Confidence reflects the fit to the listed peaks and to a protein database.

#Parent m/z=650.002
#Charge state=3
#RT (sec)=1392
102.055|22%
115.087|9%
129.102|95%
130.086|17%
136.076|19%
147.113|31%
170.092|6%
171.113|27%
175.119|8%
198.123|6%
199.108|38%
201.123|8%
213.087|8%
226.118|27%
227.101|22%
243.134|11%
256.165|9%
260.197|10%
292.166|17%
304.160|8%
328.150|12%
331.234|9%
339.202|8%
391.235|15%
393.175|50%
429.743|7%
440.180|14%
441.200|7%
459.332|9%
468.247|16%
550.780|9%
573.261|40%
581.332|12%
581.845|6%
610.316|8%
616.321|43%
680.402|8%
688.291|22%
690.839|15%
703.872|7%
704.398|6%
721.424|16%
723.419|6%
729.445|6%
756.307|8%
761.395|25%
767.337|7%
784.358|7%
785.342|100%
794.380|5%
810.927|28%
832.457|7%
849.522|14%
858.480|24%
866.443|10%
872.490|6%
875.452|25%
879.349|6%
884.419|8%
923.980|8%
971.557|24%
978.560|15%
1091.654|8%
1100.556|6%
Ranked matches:
1) TPEVDDEALEKFDKALK, probability 0.99
Modifications: none
Theoretical neutral mass: 1946.9837 Da
Backbone bonds with an ion: 13 of 16
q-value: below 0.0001
Species: Bos taurus
Residues whose order the peaks leave open: D5-E7, F12-D13
Peak annotations: 102.055: Imm-E | 129.102: y1-18 | 130.086: y1-17 | 147.113: y1 | 171.113: a2 | 199.108: b2 | 260.197: y2 | 328.150: b3 | 331.234: y3 | 441.200: PEVD internal | 459.332: y4 | 581.845: y10^2 | 616.321: y16^3 | 704.398: y6-17 | 721.424: y6 | 761.395: y13^2 | 810.927: y14^2 | 849.522: y7 | 866.443: y15-18^2 | 875.452: y15^2 | 923.980: y16^2 | 978.560: y8 | 1091.654: y9

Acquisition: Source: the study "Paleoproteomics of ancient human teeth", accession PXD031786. This sample is of Homo sapiens origin. Proteolytic enzyme: trypsin. Measured on Orbitrap Exploris 480.